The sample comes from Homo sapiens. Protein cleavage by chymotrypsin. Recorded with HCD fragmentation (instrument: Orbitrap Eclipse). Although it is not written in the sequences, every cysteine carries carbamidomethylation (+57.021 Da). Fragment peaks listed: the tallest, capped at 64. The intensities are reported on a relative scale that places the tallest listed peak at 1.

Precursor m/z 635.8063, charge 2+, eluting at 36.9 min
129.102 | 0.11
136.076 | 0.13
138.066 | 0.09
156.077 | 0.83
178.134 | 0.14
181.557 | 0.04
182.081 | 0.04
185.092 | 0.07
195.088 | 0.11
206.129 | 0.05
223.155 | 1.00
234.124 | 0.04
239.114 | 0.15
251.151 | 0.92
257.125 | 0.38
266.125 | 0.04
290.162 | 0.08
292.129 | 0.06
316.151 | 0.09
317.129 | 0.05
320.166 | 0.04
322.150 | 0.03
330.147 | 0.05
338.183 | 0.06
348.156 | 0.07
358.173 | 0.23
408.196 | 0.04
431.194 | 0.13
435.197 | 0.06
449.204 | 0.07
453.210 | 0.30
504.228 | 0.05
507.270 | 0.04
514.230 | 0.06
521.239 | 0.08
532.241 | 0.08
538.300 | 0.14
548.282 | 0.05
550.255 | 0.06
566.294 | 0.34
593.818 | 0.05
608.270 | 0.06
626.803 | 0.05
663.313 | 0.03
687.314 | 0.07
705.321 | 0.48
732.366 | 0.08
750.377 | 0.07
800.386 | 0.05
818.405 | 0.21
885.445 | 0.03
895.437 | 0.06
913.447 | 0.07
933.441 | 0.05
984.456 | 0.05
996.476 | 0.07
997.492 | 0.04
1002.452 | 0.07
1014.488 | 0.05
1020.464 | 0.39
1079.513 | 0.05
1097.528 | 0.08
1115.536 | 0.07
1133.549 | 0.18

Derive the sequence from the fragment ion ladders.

The 2+ precursor ion, m/z 635.8063, has neutral mass 1269.598 Da.

y fragments, read from the C-terminus, starting with one water and one proton (19.018):
y1 156.077: +137.059 = H
y2 257.125: +101.048 = T
y3 358.173: +101.048 = T
y4 521.239: +163.066 = Y
y5 608.270: +87.031 = S
y6 705.321: +97.051 = P
y7 818.405: +113.084 = L/I
y8 933.441: +115.036 = D
y9 1020.464: +87.023 = S
y10 1133.549: +113.085 = L/I
Whole peptide (MH+) minus the last y ion: 137.06 = H

b series | from N-terminus | start H+ (1.007):
b2 251.151: +250.144 = perhaps H + L/I (order unknown)
b3 338.183: +87.032 = S
b4 453.210: +115.027 = D
b5 566.294: +113.084 = L/I
b7 750.377: +184.083 = perhaps P + S (order unknown)
b8 913.447: +163.070 = Y
b9 1014.488: +101.041 = T
b10 1115.536: +101.048 = T
Whole peptide (MH+, less water) minus the last b ion: 137.06 = H

Answer: the peptide is HLSDLPSYTTH, with calculated mass 1269.599 Da. The masses do not tell L from I, so that choice is not read from the ladders.

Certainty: secure
Marked peaks: 136.076 is imm. Y, 138.066 is y1-H2O, 156.077 is y1, 185.092 is int. PS, 223.155 is a2, 239.114 is y2-H2O, 251.151 is b2, 257.125 is y2, 316.151 is int. LSD, 330.147 is int. PSY-H2O, 338.183 is b3, 348.156 is int. PSY, 358.173 is y3, 435.197 is b4-H2O, 449.204 is int. PSYT, 453.210 is b4, 521.239 is y4, 538.300 is a5, 548.282 is b5-H2O, 550.255 is int. PSYTT, 566.294 is b5, 608.270 is y5, 626.803 is precursor-H2O++, 687.314 is y6-H2O, 705.321 is y6, 732.366 is b7-H2O, 750.377 is b7, 818.405 is y7, 885.445 is a8, 895.437 is b8-H2O, 913.447 is b8, 933.441 is y8, 996.476 is b9-H2O, 1002.452 is y9-H2O, 1014.488 is b9, 1020.464 is y9, 1097.528 is b10-H2O, 1115.536 is b10, 1133.549 is y10